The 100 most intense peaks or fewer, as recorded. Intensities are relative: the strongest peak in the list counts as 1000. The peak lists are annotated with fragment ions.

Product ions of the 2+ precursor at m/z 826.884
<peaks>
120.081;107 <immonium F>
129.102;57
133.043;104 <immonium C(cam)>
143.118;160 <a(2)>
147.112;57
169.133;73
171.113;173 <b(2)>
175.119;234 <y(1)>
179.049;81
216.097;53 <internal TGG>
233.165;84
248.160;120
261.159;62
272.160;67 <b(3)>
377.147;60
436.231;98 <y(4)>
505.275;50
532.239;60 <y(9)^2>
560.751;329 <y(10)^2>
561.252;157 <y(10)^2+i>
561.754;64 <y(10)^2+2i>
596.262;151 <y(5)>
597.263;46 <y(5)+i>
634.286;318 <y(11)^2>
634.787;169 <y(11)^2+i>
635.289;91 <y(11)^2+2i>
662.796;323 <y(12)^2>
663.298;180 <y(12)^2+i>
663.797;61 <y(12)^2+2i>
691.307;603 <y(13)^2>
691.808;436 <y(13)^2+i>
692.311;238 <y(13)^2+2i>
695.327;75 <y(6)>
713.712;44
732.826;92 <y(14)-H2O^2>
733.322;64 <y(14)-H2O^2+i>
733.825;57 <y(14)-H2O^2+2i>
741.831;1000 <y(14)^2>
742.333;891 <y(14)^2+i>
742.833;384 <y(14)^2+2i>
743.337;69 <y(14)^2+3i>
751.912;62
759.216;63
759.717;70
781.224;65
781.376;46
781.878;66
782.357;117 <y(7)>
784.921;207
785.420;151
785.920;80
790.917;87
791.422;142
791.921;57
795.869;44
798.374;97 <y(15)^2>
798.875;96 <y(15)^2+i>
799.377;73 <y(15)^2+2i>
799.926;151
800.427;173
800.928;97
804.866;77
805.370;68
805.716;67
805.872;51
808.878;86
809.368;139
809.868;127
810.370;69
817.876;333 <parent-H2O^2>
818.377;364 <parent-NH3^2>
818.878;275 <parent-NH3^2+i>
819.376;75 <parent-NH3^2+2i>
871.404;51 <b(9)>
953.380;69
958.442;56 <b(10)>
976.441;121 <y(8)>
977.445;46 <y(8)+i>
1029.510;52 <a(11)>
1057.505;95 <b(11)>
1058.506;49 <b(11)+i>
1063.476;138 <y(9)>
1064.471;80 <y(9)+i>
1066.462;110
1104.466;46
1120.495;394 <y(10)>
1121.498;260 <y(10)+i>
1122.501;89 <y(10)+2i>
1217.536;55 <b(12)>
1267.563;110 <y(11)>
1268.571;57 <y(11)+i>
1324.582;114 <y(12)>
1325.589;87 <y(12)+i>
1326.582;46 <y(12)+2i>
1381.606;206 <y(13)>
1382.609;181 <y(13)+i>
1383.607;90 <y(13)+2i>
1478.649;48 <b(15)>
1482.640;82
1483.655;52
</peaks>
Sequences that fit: {"GLTGGFGSH(+57.02)SVC(+57.02)GGFR": 0.90}
Molecular formula: C70H105N23O22S
Matched intensity: 76%
Bonds covered: 13 of 15
Observed mass: 1651.753 Da
Order not shown by the fragments: G13-F15

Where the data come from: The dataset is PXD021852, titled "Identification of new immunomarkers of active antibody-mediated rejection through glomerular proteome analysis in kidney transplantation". The specimen is from Homo sapiens. Sample conditions: material: laser-microdissected glomeruli from FFPE kidney allograft biopsy. The protein sample was treated with trypsin for digestion. Instrument: Orbitrap Fusion Lumos.